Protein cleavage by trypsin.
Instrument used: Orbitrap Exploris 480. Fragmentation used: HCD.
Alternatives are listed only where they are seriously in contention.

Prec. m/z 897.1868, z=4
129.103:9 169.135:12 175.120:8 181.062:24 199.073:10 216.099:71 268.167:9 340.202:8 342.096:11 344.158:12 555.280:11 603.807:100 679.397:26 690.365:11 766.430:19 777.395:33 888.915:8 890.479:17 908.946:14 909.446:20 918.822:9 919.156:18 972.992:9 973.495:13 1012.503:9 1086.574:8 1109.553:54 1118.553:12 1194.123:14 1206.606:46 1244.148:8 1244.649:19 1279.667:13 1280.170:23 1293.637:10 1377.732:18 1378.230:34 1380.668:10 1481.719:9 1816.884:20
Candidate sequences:
1) SQQNDEEPVATSQLLKPHTTSSPPDMSPFFLR via the M+1 peak [55%]
2) SQQN[Deamidated]DEEPVATSQLLKPHTTSSPPDMSPFFLR [30%]
Annotation under the best match:
y1 175.120
b2-NH3 199.073
b2 216.099
internal PVA 268.167
y5^2+ 340.202
b3 344.158
y9^2+ 555.280
y10^2+ 603.807
y5 679.397
y6 766.430
y16^2+ 908.946
y16^2+ isotope 909.446
y25^3+ 918.822
y25^3+ isotope 919.156
y17^2+ 972.992
y17^2+ isotope 973.495
y8 1012.503
y9 1109.553
y10 1206.606
y22^2+ 1244.148
y22^2+ isotope 1244.649
y23^2+ 1279.667
y23^2+ isotope 1280.170
y11 1293.637
y25^2+ 1377.732
y25^2+ isotope 1378.230
y12 1380.668
y13 1481.719
y16 1816.884